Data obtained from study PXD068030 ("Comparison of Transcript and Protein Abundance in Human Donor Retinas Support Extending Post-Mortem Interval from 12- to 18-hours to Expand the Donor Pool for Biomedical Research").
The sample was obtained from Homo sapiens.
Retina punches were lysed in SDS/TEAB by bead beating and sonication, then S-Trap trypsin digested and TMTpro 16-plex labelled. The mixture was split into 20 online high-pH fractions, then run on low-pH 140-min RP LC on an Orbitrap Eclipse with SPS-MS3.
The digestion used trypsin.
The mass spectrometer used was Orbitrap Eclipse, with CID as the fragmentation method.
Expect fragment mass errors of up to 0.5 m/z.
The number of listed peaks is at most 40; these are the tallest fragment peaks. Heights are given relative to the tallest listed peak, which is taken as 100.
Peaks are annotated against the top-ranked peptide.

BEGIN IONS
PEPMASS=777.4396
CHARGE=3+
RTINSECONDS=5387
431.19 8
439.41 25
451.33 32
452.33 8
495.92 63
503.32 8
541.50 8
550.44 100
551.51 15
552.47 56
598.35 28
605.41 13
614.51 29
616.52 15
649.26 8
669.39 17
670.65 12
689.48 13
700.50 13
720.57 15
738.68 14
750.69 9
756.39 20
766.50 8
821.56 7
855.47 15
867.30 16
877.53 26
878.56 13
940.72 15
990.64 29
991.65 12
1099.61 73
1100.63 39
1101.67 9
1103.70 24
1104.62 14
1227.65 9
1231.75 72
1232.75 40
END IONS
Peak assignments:
b_6^2+	439.41
y_1	451.33
y_1 iso1	452.33
b_7^2+	495.92
b_2	503.32
y_7^2+	550.44
b_8^2+	552.47
y_2	598.35
y_8-H2O^2+	605.41
y_8^2+	614.51
b_9^2+	616.52
y_3	669.39
b_11^2+	738.68
y_11^2+	756.39
y_4-H2O	766.50
y_5	855.47
b_14^2+	867.30
b_6	877.53
b_6 iso1	878.56
b_15^2+	940.72
b_7	990.64
b_7 iso1	991.65
y_7	1099.61
y_7 iso1	1100.63
b_8	1103.70
b_8 iso1	1104.62
y_8	1227.65
b_9	1231.75
b_9 iso1	1232.75
Hits:
* [TMTpro]-VVGPYGLLQPFADAM[Oxidation]K[TMTpro] (99%)
Modified residues: a TMTpro tag on the N-terminus, oxidation on M15 and a TMTpro tag on K16; Monoisotopic mass: 2329.3001 Da; Matched intensity: 88%; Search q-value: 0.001; Protein: NADH-ubiquinone oxidoreductase chain 1 (MT-ND1, P03886); Position in protein: 39-54; Precursor neutral mass: 2329.297 Da; Residues whose order the peaks leave open: V1-V2, G3-Y5, P10-F11, A12-D13